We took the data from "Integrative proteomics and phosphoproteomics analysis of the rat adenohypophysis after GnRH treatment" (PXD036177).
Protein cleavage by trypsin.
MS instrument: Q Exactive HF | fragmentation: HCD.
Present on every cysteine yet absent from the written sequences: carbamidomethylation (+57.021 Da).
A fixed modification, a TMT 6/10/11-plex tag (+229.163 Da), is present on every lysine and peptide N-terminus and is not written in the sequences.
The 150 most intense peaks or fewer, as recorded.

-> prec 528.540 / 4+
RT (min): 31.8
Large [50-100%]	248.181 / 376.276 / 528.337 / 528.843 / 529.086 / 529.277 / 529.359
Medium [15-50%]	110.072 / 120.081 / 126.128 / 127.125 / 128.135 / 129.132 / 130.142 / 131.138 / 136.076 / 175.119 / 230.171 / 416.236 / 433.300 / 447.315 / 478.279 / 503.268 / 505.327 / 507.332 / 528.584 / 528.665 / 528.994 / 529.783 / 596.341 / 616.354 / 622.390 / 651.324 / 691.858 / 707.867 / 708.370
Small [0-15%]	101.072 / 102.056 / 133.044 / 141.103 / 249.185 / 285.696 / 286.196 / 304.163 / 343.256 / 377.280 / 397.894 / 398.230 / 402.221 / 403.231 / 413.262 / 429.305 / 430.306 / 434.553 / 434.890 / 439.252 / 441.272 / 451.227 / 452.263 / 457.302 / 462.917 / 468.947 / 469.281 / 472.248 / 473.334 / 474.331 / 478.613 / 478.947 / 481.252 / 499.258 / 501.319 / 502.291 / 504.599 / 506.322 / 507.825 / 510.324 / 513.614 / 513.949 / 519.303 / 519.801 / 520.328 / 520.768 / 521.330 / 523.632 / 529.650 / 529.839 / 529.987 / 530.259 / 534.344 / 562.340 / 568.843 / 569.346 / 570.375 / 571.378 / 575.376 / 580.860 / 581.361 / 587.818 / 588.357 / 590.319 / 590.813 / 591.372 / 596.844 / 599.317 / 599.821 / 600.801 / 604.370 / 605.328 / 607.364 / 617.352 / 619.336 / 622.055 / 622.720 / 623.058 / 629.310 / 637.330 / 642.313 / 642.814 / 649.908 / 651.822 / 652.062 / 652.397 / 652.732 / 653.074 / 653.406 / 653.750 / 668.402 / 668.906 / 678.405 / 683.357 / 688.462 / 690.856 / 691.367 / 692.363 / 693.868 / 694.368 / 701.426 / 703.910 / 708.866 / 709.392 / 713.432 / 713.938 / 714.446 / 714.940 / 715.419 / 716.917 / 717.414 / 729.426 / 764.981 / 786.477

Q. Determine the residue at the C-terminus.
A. Lysine, i.e. K.

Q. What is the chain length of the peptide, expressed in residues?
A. Number of residues: 15.

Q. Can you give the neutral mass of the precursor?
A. 2110.131 Da, found by subtracting 1.00728 from the m/z and multiplying the difference by 4.

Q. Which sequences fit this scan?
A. {"GDTLIGQCPDHLQAK": "99%"}

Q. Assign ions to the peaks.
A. 376.276 -> y1, 131.138 -> reporter, 130.142 -> reporter, 110.072 -> immonium H, 126.128 -> reporter, 127.125 -> reporter, 616.354 -> b4, 128.135 -> reporter, 230.171 -> intact tag, 129.132 -> reporter, 691.858 -> y10(2+), 503.268 -> b3, 447.315 -> y2, 692.363 -> y10(2+)+i, 101.072 -> immonium Q, 519.303 -> y7(2+), 575.376 -> y3, 588.357 -> a4, 377.280 -> y1+i, 599.317 -> y8(2+), 617.352 -> b4+i, 133.044 -> immonium C(cam), 688.462 -> y4, 429.305 -> y2-18, 519.801 -> y7(2+)+i, 590.319 -> y8-18(2+), 402.221 -> b2, 413.262 -> y5(2+), 599.821 -> y8(2+)+i, 590.813 -> y8-17(2+)